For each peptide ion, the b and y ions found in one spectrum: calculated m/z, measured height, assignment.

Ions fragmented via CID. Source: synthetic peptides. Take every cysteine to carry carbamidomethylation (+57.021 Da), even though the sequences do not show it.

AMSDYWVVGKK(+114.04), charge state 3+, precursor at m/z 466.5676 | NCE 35
203.085[8%] b2
261.156[2%] y1
273.174[12%] y4 2+
322.708[4%] y5 2+
389.251[2%] y2
405.144[1%] b4
415.748[2%] y6 2+
446.272[24%] y3
497.279[3%] y7 2+
545.341[24%] y4
554.793[3%] y8 2+
568.207[2%] b5
569.273[1%] b10 2+
598.309[100%] y9 2+
644.409[4%] y5
663.829[3%] y10 2+
754.286[7%] b6
853.355[6%] b7

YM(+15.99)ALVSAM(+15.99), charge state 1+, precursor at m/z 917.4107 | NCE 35
311.106[5%] b2
324.122[4%] y3
382.143[17%] b3
423.191[22%] y4
495.227[36%] b4
536.275[7%] y5
594.296[100%] b5
607.312[23%] y6
681.328[31%] b6
752.365[66%] b7

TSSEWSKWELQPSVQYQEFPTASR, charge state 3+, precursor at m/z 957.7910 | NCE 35
531.289[26%] y5
591.241[1%] b5
613.794[2%] y10 2+
617.791[3%] b10 2+
663.328[2%] y11 2+
678.273[20%] b6
681.820[8%] b11 2+
730.346[1%] b12 2+
755.370[100%] y13 2+
773.862[2%] b13 2+
806.368[3%] b7
807.400[14%] y7
819.400[12%] y14 2+
823.396[4%] b14 2+
875.942[2%] y15 2+
887.426[8%] b15 2+
935.458[15%] y8
940.463[5%] y16 2+
992.447[3%] b8
1033.503[7%] y17 2+
1097.508[12%] b18 2+
1098.521[26%] y9
1121.490[8%] b9
1141.066[5%] y19 2+
1171.042[21%] b19 2+
1219.569[1%] b20 2+
1226.580[16%] y10
1234.574[17%] b10
1305.611[3%] b22 2+
1325.648[3%] y11
1342.143[2%] y22 2+
1362.632[45%] b11
1412.680[2%] y12
1509.733[16%] y13
1645.786[2%] b14

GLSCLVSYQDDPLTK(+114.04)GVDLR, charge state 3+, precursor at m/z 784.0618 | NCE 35
258.145[1%] b3
288.203[19%] y2
401.233[3%] y6 2+
403.230[6%] y3
418.175[2%] b4
451.756[6%] y7 2+
502.298[3%] y4
508.298[4%] y8 2+
531.260[11%] b5
556.825[21%] y9 2+
559.320[14%] y5
614.338[10%] y10 2+
630.328[19%] b6
671.852[9%] y11 2+
717.360[8%] b7
735.881[17%] y12 2+
801.458[4%] y6
817.413[35%] y13 2+
860.929[100%] y14 2+
880.423[3%] b8
896.433[5%] b15 2+
902.505[6%] y7
910.463[94%] y15 2+
924.943[11%] b16 2+
967.005[24%] y16 2+
974.478[2%] b17 2+
1008.482[5%] b9
1015.589[2%] y8
1031.991[12%] b18 2+
1047.020[21%] y17 2+
1088.533[6%] b19 2+
1090.536[30%] y18 2+
1112.642[7%] y9
1123.509[5%] b10
1227.669[2%] y10
1238.536[7%] b11
1342.696[2%] y11
1448.673[1%] b13

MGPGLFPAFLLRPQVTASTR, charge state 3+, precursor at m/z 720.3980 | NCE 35
456.228[11%] b5
508.286[1%] y9 2+
603.296[16%] b6
621.370[1%] y11 2+
650.865[1%] b12 2+
694.904[1%] y12 2+
730.423[1%] y13 2+
778.949[100%] y14 2+
852.483[100%] y15 2+
859.463[1%] y8
909.025[14%] y16 2+
937.536[9%] y17 2+
986.062[5%] y18 2+
1014.573[7%] y19 2+
1015.564[3%] y9

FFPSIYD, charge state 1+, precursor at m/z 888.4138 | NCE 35
295.144[2%] b2
392.197[2%] b3
410.192[2%] y3
479.229[3%] b4
592.313[25%] b5
594.277[100%] y5
741.345[3%] y6
755.376[30%] b6

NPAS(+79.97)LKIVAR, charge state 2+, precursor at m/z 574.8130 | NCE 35
175.119[1%] y1
212.103[4%] b2
246.156[3%] y2
283.140[4%] b3
293.705[2%] y5 2+
345.224[6%] y3
346.162[1%] b6 2+
433.747[5%] y7 2+
452.239[2%] b8 2+
458.309[11%] y4
469.265[44%] y8 2+
487.757[2%] b9 2+
517.792[100%] y9 2+
563.223[2%] b5
586.404[6%] y5
691.317[2%] b6
699.488[8%] y6
804.402[2%] b7
866.486[9%] y7
903.470[2%] b8
937.523[1%] y8